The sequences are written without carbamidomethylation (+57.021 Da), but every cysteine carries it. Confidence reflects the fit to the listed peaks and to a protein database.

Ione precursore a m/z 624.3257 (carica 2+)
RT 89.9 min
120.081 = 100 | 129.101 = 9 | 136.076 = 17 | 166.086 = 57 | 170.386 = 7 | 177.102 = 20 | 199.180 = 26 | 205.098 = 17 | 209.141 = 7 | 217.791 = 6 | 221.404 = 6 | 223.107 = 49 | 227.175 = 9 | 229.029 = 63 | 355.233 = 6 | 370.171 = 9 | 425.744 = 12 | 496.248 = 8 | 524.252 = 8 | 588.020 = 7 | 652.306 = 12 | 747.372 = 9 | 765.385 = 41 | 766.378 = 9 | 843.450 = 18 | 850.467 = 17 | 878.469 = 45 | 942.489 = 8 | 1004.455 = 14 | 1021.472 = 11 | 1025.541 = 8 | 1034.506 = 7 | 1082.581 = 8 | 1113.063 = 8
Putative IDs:
- LLQEHSGIFGF - 99%
Theoretical neutral mass: 1246.6346 Da
Precursor error: +1.8 ppm
Explained intensity: 59%
Cleavages seen: 6 of 10
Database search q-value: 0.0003
From protein: Guanylate kinase (GUK1, Q16774)
Protein positions: 24-34
Species: Homo sapiens
Specificity: one end was not made by the enzyme
Matched peaks: 120.08 -> Imm-F | 166.09 -> y1 | 199.18 -> a2 | 205.10 -> y2-H2O | 223.11 -> y2 | 227.18 -> b2 | 355.23 -> b3 | 370.17 -> y3 | 747.37 -> b7-H2O | 765.39 -> b7 | 878.47 -> b8 | 1021.47 -> y9 | 1025.54 -> b9

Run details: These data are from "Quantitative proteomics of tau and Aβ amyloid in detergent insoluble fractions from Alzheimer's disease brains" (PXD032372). Species: Homo sapiens. Sample details: material: frontal cortex; clinical group: Alzheimer's disease. Cleaved with trypsin. Acquired on Orbitrap Eclipse with HCD.